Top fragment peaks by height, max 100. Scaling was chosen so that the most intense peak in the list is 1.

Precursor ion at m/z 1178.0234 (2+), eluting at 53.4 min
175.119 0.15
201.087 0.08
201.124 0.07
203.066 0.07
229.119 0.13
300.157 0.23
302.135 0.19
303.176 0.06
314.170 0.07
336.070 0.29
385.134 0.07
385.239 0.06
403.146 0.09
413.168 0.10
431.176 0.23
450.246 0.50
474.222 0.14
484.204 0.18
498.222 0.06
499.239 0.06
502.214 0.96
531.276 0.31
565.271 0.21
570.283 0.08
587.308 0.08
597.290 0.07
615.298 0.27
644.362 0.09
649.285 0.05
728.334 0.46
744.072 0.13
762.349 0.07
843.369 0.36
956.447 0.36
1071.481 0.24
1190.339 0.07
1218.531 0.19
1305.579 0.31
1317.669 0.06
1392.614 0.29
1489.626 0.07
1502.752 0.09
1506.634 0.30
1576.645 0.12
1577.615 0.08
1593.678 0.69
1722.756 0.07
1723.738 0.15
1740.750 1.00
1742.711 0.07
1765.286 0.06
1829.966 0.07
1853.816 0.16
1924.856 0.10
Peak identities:
ion	m/z
y1	175.119
int. EA	201.087
int. VE-CO	201.124
b2	203.066
int. VE	229.119
int. VEA	300.157
b3	302.135
y2	303.176
int. EAI	314.170
b4-H2O	413.168
b4	431.176
y3	450.246
a5	474.222
b5-H2O	484.204
b5	502.214
y4	565.271
b6-H2O	597.290
b6	615.298
y5	728.334
y6	843.369
y7	956.447
y8	1071.481
y9	1218.531
y10	1305.579
y11	1392.614
y12-NH3	1489.626
y12	1506.634
y13-NH3	1576.645
y13	1593.678
y14-H2O	1722.756
y14-NH3	1723.738
y14	1740.750
y15	1853.816
y16	1924.856
Assignment: SDVEAIFSNSSFDLDYDFQR
Est. probability: 99%
Modifications: none
Formula: C104H147N25O38
Theoretical neutral mass: 2354.0339 Da
Mass error: -0.7 ppm
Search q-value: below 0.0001
Measured neutral mass: 2354.032 Da

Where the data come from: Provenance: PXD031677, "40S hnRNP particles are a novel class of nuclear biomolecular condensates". Source organism: Homo sapiens. Protein cleavage by trypsin.